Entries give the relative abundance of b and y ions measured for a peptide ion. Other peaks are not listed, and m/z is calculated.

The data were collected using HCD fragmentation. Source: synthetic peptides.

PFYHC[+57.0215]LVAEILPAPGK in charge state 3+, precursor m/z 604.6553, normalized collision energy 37
147.113	21 y1
204.134	16 y2
235.142	5 y5^2
245.128	8 b2
273.129	5 b4^2
301.187	100 y3
353.144	24 b5^2
372.224	10 y4
409.686	20 b6^2
459.221	6 b7^2
469.277	47 y5
494.739	9 b8^2
545.251	11 b4
559.260	6 b9^2
582.361	8 y6
705.281	11 b5
818.365	13 b6
917.434	7 b7
988.471	10 b8
1117.514	12 b9

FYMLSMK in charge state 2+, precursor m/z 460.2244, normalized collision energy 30
147.113	19 y1
278.153	16 y2
305.159	1 y5^2
311.139	20 b2
365.185	38 y3
442.180	1 b3
478.269	24 y4
609.310	100 y5
772.373	51 y6

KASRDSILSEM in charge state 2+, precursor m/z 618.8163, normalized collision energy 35
150.058	100 y1
200.139	11 b2
279.101	15 y2
279.653	2 b5^2
287.171	1 b3
323.169	10 b6^2
366.133	18 y3
379.711	34 b7^2
436.253	31 b8^2
443.272	8 b4
479.217	4 y4
479.769	25 b9^2
544.291	19 b10^2
558.299	11 b5
592.301	1 y5
645.331	14 b6
679.333	1 y6
758.416	50 b7
871.500	46 b8
958.532	16 b9
1037.493	7 y9
1087.574	14 b10
1108.530	10 y10

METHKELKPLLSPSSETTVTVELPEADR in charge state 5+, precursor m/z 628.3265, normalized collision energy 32
175.119	18 y1
181.095	2 y3^2
261.090	3 b2
290.146	3 y2
294.143	42 y5^2
350.685	5 y6^2
361.183	13 y3
490.226	14 y4
499.197	2 b4
499.260	4 b8^2
515.264	2 y9^2
587.278	100 y5
604.329	3 b10^2
636.996	3 b17^3
660.871	7 b11^2
700.362	17 y6
704.387	15 b12^2
737.384	7 b20^3
796.429	5 b14^2
829.405	21 y7
839.945	3 b15^2
869.419	6 b7
904.467	8 b16^2
928.473	8 y8
954.990	5 b17^2
997.514	8 b8
1005.514	7 b18^2
1029.521	8 y9
1055.048	3 b19^2
1105.572	3 b20^2

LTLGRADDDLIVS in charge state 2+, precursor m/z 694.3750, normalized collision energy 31
106.050	2 y1
205.118	44 y2
215.139	5 b2
318.202	1 y3
479.235	15 b9^2
535.777	12 b10^2
541.346	1 b5
592.320	1 b11^2
612.383	1 b6
637.833	1 y12^2
727.410	3 b7
842.437	6 b8
957.464	48 b9
1060.527	1 y10
1070.548	100 b10
1173.611	1 y11
1183.632	67 b11

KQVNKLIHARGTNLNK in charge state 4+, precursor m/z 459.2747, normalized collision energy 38
147.113	100 y1
257.161	15 b2
261.156	62 y2
337.521	23 y9^3
356.229	54 b3
374.240	10 y3
375.216	6 y10^3
412.771	3 b7^2
437.249	16 y8^2
455.609	3 y12^3
470.272	20 b4
487.620	16 b13^3
493.623	3 y13^3
505.778	88 y9^2
562.320	53 y10^2
563.329	18 b15^3
598.367	33 b5
618.862	28 y11^2
646.352	6 y6
682.910	9 y12^2
711.451	5 b6
730.926	31 b13^2
739.931	7 y13^2
802.453	5 y7
873.490	20 y8
1010.549	13 y9
1123.633	7 y10

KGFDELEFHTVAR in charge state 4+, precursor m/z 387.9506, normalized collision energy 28
175.119	60 y1
186.124	12 b2
246.156	15 y2
292.169	77 y5^2
333.192	26 b3
345.224	23 y3
365.703	39 y6^2
430.225	52 y7^2
446.272	100 y4
448.219	56 b4
486.767	23 y8^2
551.288	6 y9^2
577.262	56 b5
583.331	39 y5
690.346	9 b6
730.399	15 y6

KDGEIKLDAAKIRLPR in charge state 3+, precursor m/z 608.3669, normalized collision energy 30
175.119	37 y1
244.129	15 b2
272.172	19 y2
385.256	5 y3
430.193	8 b4
450.245	5 b8^2
462.809	82 y8^2
520.322	15 y9^2
543.277	13 b5
576.864	41 y10^2
585.330	4 b11^2
640.912	74 y11^2
671.372	7 b6
697.454	45 y12^2
761.975	7 y13^2
790.486	80 y14^2
847.999	100 y15^2
899.483	11 b8

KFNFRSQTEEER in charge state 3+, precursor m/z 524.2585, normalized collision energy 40
175.119	31 y1
276.171	1 b2
304.162	33 y2
433.204	11 y3
517.747	3 y8^2
562.247	5 y4
591.281	14 y9^2
648.302	52 y10^2
663.294	8 y5
721.837	100 y11^2
791.353	3 y6
878.385	20 y7

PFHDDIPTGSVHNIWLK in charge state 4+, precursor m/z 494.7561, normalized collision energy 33
147.113	28 y1
191.597	2 b3^2
245.128	4 b2
249.111	6 b4^2
260.197	15 y2
306.624	100 b5^2
363.166	4 b6^2
382.187	10 b3
405.735	7 y6^2
411.693	2 b7^2
417.900	47 y11^3
446.276	10 y3
455.269	3 y7^2
497.214	7 b4
498.785	3 y8^2
527.296	22 y9^2
559.360	4 y4
577.819	37 y10^2
583.777	6 b11^2
612.241	83 b5
626.346	47 y11^2
673.403	12 y5
725.325	16 b6
810.462	11 y6
909.531	2 y7
1053.584	6 y9
1154.632	5 y10

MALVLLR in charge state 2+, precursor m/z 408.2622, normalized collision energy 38
175.119	76 y1
203.085	60 b2
288.203	17 y2
316.169	17 b3
401.287	69 y3
500.355	98 y4
613.440	100 y5
684.477	97 y6

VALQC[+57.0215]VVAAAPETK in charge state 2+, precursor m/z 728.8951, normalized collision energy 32
147.113	11 y1
171.113	37 b2
248.160	27 y2
284.197	14 b3
412.255	9 b4
474.256	100 y4
523.271	2 y10^2
545.293	35 y5
572.286	18 b5
587.300	4 y11^2
616.330	28 y6
671.354	9 b6
687.367	57 y7
770.423	7 b7
786.436	52 y8
885.504	26 y9
1045.535	45 y10
1173.593	10 y11
1286.677	4 y12

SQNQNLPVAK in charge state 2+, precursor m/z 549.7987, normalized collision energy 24
147.113	13 y1
216.098	70 b2
218.150	18 y2
317.218	4 y3
330.141	7 b3
385.232	1 y7^2
414.271	76 y4
442.253	16 y8^2
458.199	7 b4
506.283	6 y9^2
527.355	15 y5
572.242	5 b5
641.398	29 y6
685.326	24 b6
769.457	19 y7
782.379	1 b7
881.448	5 b8
883.500	100 y8
952.485	7 b9